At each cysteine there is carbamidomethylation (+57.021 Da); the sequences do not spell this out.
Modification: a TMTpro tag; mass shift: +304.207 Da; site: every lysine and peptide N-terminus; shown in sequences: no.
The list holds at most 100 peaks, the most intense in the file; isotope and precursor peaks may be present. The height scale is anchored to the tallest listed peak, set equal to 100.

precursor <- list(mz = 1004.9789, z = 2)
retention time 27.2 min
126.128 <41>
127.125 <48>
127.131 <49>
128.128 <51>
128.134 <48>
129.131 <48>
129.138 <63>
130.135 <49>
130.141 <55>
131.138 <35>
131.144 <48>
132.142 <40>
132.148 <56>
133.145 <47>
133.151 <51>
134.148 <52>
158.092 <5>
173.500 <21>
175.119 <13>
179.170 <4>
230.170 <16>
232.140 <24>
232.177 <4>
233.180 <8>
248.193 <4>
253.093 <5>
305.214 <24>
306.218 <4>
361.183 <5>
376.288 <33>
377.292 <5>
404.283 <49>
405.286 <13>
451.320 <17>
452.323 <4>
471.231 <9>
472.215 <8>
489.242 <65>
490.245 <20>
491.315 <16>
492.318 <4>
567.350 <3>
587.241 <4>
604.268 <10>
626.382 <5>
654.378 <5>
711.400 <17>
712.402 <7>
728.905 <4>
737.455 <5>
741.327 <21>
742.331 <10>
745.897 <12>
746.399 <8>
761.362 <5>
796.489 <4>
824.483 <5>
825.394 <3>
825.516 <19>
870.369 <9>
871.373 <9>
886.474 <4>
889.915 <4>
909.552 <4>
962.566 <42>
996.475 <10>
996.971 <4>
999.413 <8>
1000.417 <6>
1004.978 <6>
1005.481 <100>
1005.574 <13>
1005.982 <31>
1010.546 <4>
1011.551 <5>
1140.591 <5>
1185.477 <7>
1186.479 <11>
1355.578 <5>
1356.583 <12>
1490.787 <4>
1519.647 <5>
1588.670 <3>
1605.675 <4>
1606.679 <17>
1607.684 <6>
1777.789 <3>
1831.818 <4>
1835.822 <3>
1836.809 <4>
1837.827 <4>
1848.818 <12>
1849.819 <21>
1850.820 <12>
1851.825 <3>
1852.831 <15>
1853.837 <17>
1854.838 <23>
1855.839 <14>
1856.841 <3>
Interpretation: VSYGIGEEEHDQEGR
P(correct): 0.99
Modifications: only the fixed ones; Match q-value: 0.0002; Protein: DNA repair nuclease/redox regulator APEX1 (Apex1, P43138)
Assignments:
m/z 175.119: y1+ +R
m/z 232.140: y2+ +G
m/z 361.183: y3+ +E
m/z 489.242: y4+ +Q
m/z 604.268: y5+ +D
m/z 741.327: y6+ +H
m/z 870.369: y7+ +E
m/z 999.413: y8+ +E
m/z 1185.477: y10+ +GE
m/z 1355.578: y12+ +GI
m/z 1605.675: y14+ +SY
m/z 404.283: b1+ +V
m/z 491.315: b2+ +S
m/z 654.378: b3+ +Y
m/z 711.400: b4+ +G
m/z 824.483: b5+ +I
m/z 1010.546: b7+ +GE
m/z 158.092: y1-NH3+
m/z 471.231: y4-H2O+
m/z 472.215: y4-NH3+
m/z 587.241: y5-NH3+
m/z 376.288: a1+
m/z 626.382: a3+
m/z 796.489: a5+
m/z 996.475: parent-NH3++
m/z 1004.978: parent++
m/z 253.093: internal HD
m/z 305.214: intact tag
m/z 126.128: tag reporter
m/z 127.125: tag reporter
m/z 127.131: tag reporter
m/z 128.128: tag reporter
m/z 128.134: tag reporter
m/z 129.131: tag reporter
m/z 129.138: tag reporter
m/z 130.135: tag reporter
m/z 130.141: tag reporter
m/z 131.138: tag reporter
m/z 131.144: tag reporter
m/z 132.142: tag reporter
m/z 132.148: tag reporter
m/z 133.145: tag reporter
m/z 133.151: tag reporter
m/z 134.148: tag reporter
m/z 306.218: intact tag 13C
m/z 377.292: a1+ 13C
m/z 405.286: b1+ 13C
m/z 490.245: y4+ 13C
m/z 492.318: b2+ 13C
m/z 712.402: b4+ 13C
m/z 742.331: y6+ 13C
m/z 871.373: y7+ 13C
m/z 996.971: parent-NH3++ 13C
m/z 1000.417: y8+ 13C
m/z 1011.551: b7+ 13C

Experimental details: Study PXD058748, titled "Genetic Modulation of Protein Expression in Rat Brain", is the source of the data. Taxonomy: Rattus norvegicus. Sample conditions: material: whole brain. The digesting enzyme was trypsin. Fragmentation by HCD; spectra measured on Orbitrap Fusion.